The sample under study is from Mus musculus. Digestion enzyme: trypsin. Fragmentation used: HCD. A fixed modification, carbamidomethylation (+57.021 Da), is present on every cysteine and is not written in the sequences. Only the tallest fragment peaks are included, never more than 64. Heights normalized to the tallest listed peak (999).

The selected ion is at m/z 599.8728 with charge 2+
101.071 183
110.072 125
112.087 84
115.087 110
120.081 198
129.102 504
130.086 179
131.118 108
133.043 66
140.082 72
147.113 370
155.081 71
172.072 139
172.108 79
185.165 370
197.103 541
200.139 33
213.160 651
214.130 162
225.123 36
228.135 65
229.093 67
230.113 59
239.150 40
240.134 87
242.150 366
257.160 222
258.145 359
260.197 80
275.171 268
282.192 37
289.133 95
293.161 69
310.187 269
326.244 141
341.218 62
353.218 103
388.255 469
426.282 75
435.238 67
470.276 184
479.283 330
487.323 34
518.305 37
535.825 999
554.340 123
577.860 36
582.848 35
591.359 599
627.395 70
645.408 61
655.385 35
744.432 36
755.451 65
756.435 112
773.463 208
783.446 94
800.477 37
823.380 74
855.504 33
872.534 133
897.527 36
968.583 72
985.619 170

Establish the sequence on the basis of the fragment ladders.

Taking the precursor at m/z 599.8728 with its charge of 2+, we get a neutral mass of 1197.731 Da.

y ladder from the C-terminus, baseline water + proton = 19.018:
y1 147.113: +128.095 = K
y2 260.197: +113.084 = L/I
y ion 645.408: +385.211 = residues left unassigned
y ion 773.463: +128.055 = Q
y ion 872.534: +99.071 = V
y ion 985.619: +113.085 = L/I
Last y -> MH+ (whole peptide): 213.12 = a gap consistent with G + R, or N + V

b series from the N-terminal end, starting value H+ (1.007):
b2 214.130: +213.123 = a gap consistent with G + R, or N + V
b4 426.282: +212.152 = a gap consistent with L/I + V
b5 554.340: +128.058 = Q
b6 655.385: +101.045 = T
b7 783.446: +128.061 = Q
How far from the last b ion to MH+ minus water? 397.28 = residues left unassigned

The complement of y 260.197 lies 156.10 from b 783.446: R

What the steps support is <gap 213.123>LVQTQRLK; they leave the rest open. L is written for L/I.

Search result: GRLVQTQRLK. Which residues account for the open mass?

Gap 213.123 -> GR (213.123)
The peptide's calculated mass is 1197.731 Da.

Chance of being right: 0.99
Fragment assignments:
m/z 591.359: precursor-NH3^2
m/z 197.103: b2-NH3
m/z 129.102: y1-H2O
m/z 147.113: y1
m/z 310.187: b3-NH3
m/z 773.463: y6
m/z 470.276: b8^2
m/z 101.071: Imm-Q
m/z 130.086: y1-NH3
m/z 985.619: y8
m/z 214.130: b2
m/z 872.534: y7
m/z 554.340: b5
m/z 756.435: y6-NH3
m/z 783.446: b7
m/z 112.087: Imm-R-NH3
m/z 260.197: y2
m/z 426.282: b4
m/z 968.583: y8-NH3
m/z 627.395: y5-H2O
m/z 755.451: y6-H2O
m/z 341.218: internal LVQ
m/z 645.408: y5
m/z 518.305: b9-NH3^2
m/z 655.385: b6
m/z 855.504: y7-NH3